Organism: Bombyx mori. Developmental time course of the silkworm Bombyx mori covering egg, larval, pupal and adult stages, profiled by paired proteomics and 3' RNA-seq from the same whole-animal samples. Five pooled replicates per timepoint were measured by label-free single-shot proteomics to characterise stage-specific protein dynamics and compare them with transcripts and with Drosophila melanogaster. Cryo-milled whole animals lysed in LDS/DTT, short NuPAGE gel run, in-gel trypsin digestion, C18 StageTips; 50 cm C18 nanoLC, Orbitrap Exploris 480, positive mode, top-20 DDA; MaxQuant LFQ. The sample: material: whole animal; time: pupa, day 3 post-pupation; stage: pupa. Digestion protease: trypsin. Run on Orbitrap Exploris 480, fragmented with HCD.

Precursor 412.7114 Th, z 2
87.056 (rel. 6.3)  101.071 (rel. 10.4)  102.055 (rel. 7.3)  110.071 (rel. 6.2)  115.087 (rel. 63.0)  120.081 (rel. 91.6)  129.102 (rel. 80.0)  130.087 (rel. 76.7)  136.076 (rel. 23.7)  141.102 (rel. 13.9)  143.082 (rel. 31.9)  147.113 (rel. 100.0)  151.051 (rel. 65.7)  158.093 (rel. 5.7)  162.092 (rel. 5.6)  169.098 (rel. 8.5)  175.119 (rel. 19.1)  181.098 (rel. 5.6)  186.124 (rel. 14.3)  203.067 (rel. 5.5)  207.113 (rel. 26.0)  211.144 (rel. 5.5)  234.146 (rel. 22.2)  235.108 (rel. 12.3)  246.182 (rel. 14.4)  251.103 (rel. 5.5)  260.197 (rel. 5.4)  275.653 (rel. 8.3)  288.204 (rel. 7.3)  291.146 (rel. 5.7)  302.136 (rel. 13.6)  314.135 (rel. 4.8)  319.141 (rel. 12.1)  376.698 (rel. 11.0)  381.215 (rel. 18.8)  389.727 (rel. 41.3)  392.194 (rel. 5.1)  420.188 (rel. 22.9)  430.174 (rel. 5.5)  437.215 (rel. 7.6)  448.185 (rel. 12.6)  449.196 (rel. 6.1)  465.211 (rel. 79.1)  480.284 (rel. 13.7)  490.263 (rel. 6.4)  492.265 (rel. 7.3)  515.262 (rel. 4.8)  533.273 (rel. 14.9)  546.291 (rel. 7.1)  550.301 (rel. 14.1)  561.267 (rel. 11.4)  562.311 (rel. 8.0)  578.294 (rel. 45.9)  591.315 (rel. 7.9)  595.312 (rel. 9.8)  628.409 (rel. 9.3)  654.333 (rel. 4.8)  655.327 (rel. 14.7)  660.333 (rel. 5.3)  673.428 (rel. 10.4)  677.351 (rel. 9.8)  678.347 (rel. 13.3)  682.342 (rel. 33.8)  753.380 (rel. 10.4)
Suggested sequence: AASDVFSK (confident, 99%)
Elemental formula: C36H57N9O13; Error: +0.8 ppm; Explained intensity: 45%; Bonds covered: 7 of 7; Observed mass: 823.408 Da
Fragment assignments: 147.113 (y1), 234.146 (y2), 381.215 (y3), 480.284 (y4), 595.312 (y5), 682.342 (y6), 753.380 (y7), 143.082 (b2), 129.102 (y1-H2O), 130.087 (y1-NH3), 115.087 (a2), 302.136 (internal SDV), 120.081 (immonium F)